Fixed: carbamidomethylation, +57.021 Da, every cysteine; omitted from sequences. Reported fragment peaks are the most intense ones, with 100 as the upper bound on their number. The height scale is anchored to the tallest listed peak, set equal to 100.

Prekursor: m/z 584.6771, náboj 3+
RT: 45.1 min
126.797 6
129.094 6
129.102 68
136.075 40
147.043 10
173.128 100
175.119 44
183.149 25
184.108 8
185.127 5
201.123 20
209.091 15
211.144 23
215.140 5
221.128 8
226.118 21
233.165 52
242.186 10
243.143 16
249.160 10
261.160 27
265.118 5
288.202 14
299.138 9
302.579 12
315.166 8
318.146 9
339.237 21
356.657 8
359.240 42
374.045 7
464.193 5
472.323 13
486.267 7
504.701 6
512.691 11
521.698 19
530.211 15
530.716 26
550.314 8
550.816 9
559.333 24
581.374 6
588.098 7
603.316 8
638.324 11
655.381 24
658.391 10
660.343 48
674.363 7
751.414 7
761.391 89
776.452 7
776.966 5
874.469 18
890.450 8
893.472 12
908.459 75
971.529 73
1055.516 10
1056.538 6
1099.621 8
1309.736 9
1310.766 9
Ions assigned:
175.119,y1
559.333,y4
674.363,y5
761.391,y6
874.469,y7
971.529,y8
486.267,y8 2+
1099.621,y9
550.314,y9 2+
655.381,y11 2+
776.452,y13 2+
201.123,b2
315.166,b3
173.128,a2
339.237,KPL internal
550.816,y9 2+ iso1
Leading candidate: SINKPLKPLSDWVVR [0.99]
Mods: none; Calculated monoisotopic mass: 1751.0094 Da; Intensity explained: 37%; Bond coverage: 10 of 14; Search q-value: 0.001; Protein's organism: Aspergillus brasiliensis; Order taken from the database: S1-I2, P5-L6, W12-V14

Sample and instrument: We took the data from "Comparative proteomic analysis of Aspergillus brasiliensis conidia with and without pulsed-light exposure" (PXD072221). Organism(s): Aspergillus brasiliensis CBS 101740. Conditions of this sample: strain: CBS 101740; material: conidia; treatment: untreated control; dose: 0 J/cm2. The digest was prepared with trypsin. Instrument of acquisition: Q Exactive HF.